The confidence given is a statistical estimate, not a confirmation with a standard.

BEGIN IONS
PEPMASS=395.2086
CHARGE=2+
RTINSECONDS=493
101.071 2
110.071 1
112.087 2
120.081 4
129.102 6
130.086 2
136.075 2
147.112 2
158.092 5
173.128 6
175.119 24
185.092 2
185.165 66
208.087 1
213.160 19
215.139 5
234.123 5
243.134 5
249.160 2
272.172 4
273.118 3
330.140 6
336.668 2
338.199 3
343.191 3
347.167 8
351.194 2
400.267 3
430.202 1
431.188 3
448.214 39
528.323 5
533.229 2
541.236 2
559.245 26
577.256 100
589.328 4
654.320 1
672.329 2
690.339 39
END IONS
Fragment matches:
175.119 y1
347.167 y3
448.214 y4
577.256 y5
690.339 y6
213.160 b2
158.092 y1-NH3
273.118 y2-NH3
330.140 y3-NH3
430.202 y4-H2O
431.188 y4-NH3
559.245 y5-H2O
672.329 y6-H2O
336.668 y6-H2O++
185.165 a2
215.139 int. LE-CO
243.134 int. LE
112.087 Imm-R-NH3
Candidates:
* VLETGDR, very high, 99%
Modifications: none; Elemental formula: C32H56N10O13; Monoisotopic mass: 788.4028 Da; Error: -0.2 ppm; Bonds covered: 5 of 6; Order not shown by the fragments: G5-D6

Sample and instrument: The sample material stems from Homo sapiens. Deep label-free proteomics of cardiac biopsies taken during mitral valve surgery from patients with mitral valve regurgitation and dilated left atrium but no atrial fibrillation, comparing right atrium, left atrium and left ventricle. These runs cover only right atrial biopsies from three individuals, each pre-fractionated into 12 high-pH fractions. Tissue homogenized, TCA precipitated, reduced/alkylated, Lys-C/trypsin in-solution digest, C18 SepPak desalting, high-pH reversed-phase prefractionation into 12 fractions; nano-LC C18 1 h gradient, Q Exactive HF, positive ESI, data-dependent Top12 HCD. Sample details: material: right atrium biopsy; clinical group: mitral valve regurgitation; fraction: 8. The peptides come from proteins digested with trypsin. Spectra were acquired by HCD fragmentation.